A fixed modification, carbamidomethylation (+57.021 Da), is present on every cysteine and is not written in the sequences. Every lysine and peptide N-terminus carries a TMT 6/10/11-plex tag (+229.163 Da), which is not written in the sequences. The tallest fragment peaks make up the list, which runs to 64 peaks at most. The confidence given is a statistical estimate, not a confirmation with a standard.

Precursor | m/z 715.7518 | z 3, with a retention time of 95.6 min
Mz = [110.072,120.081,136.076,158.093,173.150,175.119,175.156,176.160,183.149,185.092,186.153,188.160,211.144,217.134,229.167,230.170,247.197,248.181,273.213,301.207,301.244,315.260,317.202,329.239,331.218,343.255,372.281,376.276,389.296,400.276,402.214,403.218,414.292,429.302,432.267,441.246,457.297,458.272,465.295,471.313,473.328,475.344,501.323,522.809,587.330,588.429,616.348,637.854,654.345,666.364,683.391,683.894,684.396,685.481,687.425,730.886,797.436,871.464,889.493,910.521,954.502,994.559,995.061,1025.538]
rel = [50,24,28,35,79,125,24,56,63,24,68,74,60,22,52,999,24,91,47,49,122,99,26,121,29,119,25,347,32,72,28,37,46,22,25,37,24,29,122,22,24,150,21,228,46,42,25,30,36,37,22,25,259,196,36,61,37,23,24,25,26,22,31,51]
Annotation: y(1) at 376.276; y(2) at 475.344; y(3) at 588.429; y(4) at 685.481; b(1) at 329.239; b(2) at 400.276; b(3) at 457.297; b(5)(2+) at 465.295; b(6)(2+) at 522.809; b(7)(2+) at 587.330; b(8)(2+) at 637.854; b(9)(2+) at 666.364; b(10)(2+) at 730.886; a(1) at 301.244; a(2) at 372.281; a(3) at 429.302; cleaved tag at 230.170
Match: VAGKDDETGEPLVK (0.99)
Chemical formula: C86[13C]12H164N19[15N]3O30
Monoisotopic mass: 2144.2297 Da
Intensity explained: 54%
Bond coverage: 12 of 13
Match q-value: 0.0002
Organism: Emiliania huxleyi

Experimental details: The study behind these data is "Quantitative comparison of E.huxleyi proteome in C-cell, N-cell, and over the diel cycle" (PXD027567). The sample was taken from Emiliania huxleyi. Digestion: trypsin. Spectra were recorded on Q Exactive HF using HCD fragmentation.